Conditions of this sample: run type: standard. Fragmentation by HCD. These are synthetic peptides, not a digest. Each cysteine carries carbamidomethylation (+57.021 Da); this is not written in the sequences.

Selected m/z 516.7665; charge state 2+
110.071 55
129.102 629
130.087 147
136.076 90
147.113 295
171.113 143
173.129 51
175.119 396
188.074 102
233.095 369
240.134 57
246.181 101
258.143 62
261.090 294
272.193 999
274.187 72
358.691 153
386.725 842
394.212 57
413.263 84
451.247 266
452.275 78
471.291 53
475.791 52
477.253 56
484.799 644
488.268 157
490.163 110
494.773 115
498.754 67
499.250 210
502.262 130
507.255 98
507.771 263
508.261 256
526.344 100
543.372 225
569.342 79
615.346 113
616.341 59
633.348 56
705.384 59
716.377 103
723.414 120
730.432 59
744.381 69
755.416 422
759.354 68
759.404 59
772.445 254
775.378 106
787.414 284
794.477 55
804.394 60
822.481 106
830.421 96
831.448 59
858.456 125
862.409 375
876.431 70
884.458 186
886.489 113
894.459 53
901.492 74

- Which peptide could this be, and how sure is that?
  {"MEGGDIRVR": "98%"}

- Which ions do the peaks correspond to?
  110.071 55 unassigned
129.102 629 unassigned
130.087 147 unassigned
136.076 90 unassigned
147.113 295 unassigned
171.113 143 unassigned
173.129 51 unassigned
175.119 396 y1
188.074 102 unassigned
233.095 369 a2
240.134 57 unassigned
246.181 101 unassigned
258.143 62 unassigned
261.090 294 b2
272.193 999 y4++
274.187 72 y2
358.691 153 unassigned
386.725 842 y7++
394.212 57 unassigned
413.263 84 y3-NH3
451.247 266 y8++
452.275 78 unassigned
471.291 53 unassigned
475.791 52 unassigned
477.253 56 unassigned
484.799 644 unassigned
488.268 157 unassigned
490.163 110 b5
494.773 115 unassigned
498.754 67 unassigned
499.250 210 unassigned
502.262 130 unassigned
507.255 98 unassigned
507.771 263 prec-H2O++
508.261 256 prec-NH3++
526.344 100 y4-NH3
543.372 225 y4
569.342 79 unassigned
615.346 113 unassigned
616.341 59 unassigned
633.348 56 unassigned
705.384 59 unassigned
716.377 103 unassigned
723.414 120 unassigned
730.432 59 unassigned
744.381 69 unassigned
755.416 422 y7-NH3
759.354 68 b7
759.404 59 unassigned
772.445 254 y7
775.378 106 unassigned
787.414 284 unassigned
794.477 55 unassigned
804.394 60 unassigned
822.481 106 unassigned
830.421 96 unassigned
831.448 59 unassigned
858.456 125 unassigned
862.409 375 unassigned
876.431 70 unassigned
884.458 186 y8-NH3
886.489 113 unassigned
894.459 53 unassigned
901.492 74 y8

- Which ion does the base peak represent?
  It is y4++ at m/z 272.193: the last 4 residues (IRVR), charge 2+.

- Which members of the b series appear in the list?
  b2, b5 and b7.

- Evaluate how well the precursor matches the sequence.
  The m/z calculates to 516.7664, so the error is +0.2 ppm.